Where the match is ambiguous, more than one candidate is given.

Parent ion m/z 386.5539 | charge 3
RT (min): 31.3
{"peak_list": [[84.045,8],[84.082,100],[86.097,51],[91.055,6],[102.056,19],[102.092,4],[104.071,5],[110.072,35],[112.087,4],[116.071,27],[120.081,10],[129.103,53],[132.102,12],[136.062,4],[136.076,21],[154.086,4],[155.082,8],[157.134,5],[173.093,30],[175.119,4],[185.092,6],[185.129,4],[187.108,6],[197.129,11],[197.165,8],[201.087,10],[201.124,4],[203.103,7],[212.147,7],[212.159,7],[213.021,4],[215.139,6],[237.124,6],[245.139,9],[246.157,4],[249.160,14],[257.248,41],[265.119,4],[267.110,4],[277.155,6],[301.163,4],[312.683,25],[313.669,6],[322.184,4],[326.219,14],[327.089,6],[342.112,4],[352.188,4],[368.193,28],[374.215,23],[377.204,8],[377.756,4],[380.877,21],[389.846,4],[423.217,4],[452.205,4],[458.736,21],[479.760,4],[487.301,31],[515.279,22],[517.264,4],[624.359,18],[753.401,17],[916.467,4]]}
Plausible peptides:
- KLYEHLQRA (very high)
Mods: none
Molecular formula: C52H84N16O14
Calculated mass: 1156.6353 Da
Explained intensity: 51%
Bond coverage: 7 of 8
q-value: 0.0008
Taxon: Homo sapiens
Peaks accounted for:
246.157,y2+
374.215,y3+
487.301,y4+
624.359,y5+
312.683,y5++
753.401,y6+
377.204,y6++
916.467,y7+
458.736,y7++
515.279,y8++
517.264,b4-NH3+
380.877,precursor-NH3+++
84.045,E-H2O immonium
84.082,K-NH3 immonium
86.097,L/I immonium
102.056,E immonium
110.072,H immonium
112.087,R-NH3 immonium
136.076,Y immonium

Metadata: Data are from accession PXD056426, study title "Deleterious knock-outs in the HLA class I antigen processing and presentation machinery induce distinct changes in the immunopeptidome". Sample: Homo sapiens. Data were acquired on peptides that had not been treated with a protease. The measurements used Q Exactive HF as the mass spectrometer and HCD for fragmentation.